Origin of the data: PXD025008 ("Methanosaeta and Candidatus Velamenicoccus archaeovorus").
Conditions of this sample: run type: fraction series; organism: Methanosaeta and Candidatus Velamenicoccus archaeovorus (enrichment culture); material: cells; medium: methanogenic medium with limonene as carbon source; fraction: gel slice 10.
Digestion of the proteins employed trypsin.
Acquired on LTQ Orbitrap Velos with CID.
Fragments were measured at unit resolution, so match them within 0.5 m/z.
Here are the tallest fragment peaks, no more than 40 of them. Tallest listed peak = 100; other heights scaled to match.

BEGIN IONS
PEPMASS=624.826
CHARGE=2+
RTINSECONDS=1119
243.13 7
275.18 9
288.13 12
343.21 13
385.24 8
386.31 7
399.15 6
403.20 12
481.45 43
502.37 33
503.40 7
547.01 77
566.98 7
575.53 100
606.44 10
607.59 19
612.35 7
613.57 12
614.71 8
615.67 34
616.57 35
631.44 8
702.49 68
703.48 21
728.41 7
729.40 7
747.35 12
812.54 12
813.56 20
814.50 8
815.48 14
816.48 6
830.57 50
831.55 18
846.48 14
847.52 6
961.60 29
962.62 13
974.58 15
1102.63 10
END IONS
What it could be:
* VGMMQAEVQKK, 99%
Modified residues: none; Monoisotopic mass: 1247.6366 Da; Bond coverage: 10 of 10; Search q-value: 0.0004; Neutral mass: 1247.637 Da; Residues the ladder does not order: none
Assignments: 275.18 (y2); 288.13 (b3); 385.24 (y3-H2O); 403.20 (y3); 481.45 (y8++); 502.37 (y4); 503.40 (y4 M+1); 547.01 (y9++); 575.53 (y10++); 615.67 (parent-H2O++); 631.44 (y5); 702.49 (y6); 703.48 (y6 M+1); 729.40 (b7-H2O); 747.35 (b7); 812.54 (y7-H2O); 813.56 (y7-NH3); 814.50 (y7-NH3 M+1); 830.57 (y7); 831.55 (y7 M+1); 846.48 (b8); 847.52 (b8 M+1); 961.60 (y8); 962.62 (y8 M+1); 974.58 (b9); 1102.63 (b10)